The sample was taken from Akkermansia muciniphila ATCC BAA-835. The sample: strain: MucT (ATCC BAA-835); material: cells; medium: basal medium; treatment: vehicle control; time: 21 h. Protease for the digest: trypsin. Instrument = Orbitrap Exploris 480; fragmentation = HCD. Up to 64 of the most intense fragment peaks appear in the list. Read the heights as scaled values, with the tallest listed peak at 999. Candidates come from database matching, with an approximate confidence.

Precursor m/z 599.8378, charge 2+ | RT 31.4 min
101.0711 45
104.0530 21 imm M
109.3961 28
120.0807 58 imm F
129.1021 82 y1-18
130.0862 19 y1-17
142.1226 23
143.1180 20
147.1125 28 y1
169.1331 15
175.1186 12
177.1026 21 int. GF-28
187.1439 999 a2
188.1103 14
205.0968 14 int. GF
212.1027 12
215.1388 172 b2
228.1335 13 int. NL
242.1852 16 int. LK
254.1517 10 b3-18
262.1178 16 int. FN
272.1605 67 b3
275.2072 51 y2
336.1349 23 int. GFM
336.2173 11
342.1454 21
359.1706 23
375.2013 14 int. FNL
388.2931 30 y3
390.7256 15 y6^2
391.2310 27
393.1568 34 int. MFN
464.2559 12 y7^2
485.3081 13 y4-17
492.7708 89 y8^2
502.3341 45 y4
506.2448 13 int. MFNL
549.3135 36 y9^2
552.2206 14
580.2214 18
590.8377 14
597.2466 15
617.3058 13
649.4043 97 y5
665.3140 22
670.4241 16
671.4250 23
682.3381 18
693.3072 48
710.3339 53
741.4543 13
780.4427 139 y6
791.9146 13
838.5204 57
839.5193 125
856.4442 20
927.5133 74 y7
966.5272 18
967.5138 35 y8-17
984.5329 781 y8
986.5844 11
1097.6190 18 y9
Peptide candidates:
* TIGFMFNLKK | 0.99
PTMs: none | Formula: C57H91N13O13S | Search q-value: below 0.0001